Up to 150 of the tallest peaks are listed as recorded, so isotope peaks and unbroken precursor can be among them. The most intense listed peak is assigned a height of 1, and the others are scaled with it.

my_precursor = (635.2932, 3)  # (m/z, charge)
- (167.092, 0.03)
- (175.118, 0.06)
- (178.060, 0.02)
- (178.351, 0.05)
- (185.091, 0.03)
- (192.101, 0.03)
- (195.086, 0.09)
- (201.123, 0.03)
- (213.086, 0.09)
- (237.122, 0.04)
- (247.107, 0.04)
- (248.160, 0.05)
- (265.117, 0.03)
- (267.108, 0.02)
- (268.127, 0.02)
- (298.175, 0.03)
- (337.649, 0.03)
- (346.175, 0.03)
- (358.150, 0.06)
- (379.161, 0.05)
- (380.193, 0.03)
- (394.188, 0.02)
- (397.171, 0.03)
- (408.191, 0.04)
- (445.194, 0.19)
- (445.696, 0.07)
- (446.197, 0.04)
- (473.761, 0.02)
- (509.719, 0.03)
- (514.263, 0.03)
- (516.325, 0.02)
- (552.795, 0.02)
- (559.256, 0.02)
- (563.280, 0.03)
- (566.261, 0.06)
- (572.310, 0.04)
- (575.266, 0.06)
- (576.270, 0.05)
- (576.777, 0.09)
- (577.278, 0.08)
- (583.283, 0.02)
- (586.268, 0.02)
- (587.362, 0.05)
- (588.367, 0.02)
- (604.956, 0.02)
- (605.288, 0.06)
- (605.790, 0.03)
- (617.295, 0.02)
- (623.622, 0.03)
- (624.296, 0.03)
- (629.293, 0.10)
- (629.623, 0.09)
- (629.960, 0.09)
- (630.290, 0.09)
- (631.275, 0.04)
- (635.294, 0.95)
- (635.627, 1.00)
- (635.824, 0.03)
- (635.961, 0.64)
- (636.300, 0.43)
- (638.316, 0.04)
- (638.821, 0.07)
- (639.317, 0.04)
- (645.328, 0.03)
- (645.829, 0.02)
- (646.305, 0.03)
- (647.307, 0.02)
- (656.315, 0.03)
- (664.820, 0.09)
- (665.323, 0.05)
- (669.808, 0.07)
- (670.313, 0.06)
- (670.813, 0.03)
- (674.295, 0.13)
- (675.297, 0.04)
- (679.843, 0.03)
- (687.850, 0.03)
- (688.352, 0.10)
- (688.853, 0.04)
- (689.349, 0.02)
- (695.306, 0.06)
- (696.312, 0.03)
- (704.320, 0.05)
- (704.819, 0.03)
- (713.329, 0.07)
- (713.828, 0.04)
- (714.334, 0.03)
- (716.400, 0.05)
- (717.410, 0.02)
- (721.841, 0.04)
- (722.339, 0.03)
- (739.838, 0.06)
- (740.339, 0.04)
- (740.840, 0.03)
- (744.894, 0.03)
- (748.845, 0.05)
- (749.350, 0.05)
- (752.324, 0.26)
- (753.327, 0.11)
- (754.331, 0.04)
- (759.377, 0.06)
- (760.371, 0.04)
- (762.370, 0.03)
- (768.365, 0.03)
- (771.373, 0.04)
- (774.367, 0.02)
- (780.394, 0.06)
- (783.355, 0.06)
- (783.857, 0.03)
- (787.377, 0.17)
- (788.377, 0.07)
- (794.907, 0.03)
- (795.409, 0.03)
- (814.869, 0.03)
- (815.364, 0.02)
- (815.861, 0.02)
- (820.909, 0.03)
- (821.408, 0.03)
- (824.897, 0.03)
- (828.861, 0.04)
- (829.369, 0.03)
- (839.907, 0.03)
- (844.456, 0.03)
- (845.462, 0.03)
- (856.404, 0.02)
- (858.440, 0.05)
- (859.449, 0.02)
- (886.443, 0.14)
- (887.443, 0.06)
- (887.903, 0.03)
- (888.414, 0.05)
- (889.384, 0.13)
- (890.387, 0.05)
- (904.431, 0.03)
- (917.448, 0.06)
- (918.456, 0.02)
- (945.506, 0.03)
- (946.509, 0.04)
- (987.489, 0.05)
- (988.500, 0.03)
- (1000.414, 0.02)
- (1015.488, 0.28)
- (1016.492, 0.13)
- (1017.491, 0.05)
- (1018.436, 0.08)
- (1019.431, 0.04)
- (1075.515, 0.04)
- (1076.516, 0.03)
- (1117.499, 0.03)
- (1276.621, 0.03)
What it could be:
#1 LRDEC[Carbamidomethyl]IVEHGESAC[Carbamidomethyl]TK [0.99]
Mods: carbamidomethylation on C5 and carbamidomethylation on C14
Elemental formula: C76H126N24O29S2
Precursor error: +0.7 ppm
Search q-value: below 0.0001
Residues whose order the peaks leave open: L1-E4, T15-K16
Peak assignments: 635.627 parent+++ isotope, 635.294 parent+++, 635.961 parent+++ 2nd isotope, 636.300 parent+++ 3rd isotope, 1015.488 b8, 752.324 y7, 445.194 y8++, 787.377 b6, 886.443 b7, 889.384 y8, 674.295 b5, 1016.492 b8 isotope, 753.327 y7 isotope, 629.293 parent-H2O+++, 195.086 int(HG), 629.960 parent-H2O+++ 2nd isotope, 576.777 b9++, 629.623 parent-H2O+++ isotope, 630.290 parent-H2O+++ 3rd isotope, 1018.436 y9, 577.278 b9++ isotope, 713.329 b12++, 669.808 b11++, 445.696 y8++ isotope, 788.377 b6 isotope, 566.261 y5, 605.288 b10++, 887.443 b7 isotope, 739.838 b13-H2O++, 670.313 b11++ isotope, 695.306 y6, 987.489 a8, 704.320 b12-H2O++, 248.160 y2, 890.387 y8 isotope, 1017.491 b8 2nd isotope, 748.845 b13++, 749.350 b13++ isotope, 713.828 b12++ isotope, 675.297 b5 isotope, 1019.431 y9 isotope, 828.861 b14++, 740.339 b13-H2O++ isotope, 408.191 y3, 754.331 y7 2nd isotope, 446.197 y8++ 2nd isotope, 514.263 b4, 829.369 b14++ isotope, 988.500 a8 isotope, 1117.499 y10, 740.840 b13-H2O++ 2nd isotope, 714.334 b12++ 2nd isotope, 167.092 int(HG-CO), 696.312 y6 isotope, 509.719 y9++, 704.819 b12-H2O++ isotope, 605.790 b10++ isotope, 337.649 b5++, 670.813 b11++ 2nd isotope, 559.256 y10++, 267.108 int(EH), 1000.414 y9-H2O, 394.188 b6++

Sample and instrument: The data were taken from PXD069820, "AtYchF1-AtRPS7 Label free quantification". In terms of species, the sample is from Arabidopsis thaliana. Experimental condition: material: whole seedlings; time: 11 days old. Cleavage enzyme: trypsin. Fragmentation was carried out by HCD, with Orbitrap Fusion Lumos as the instrument.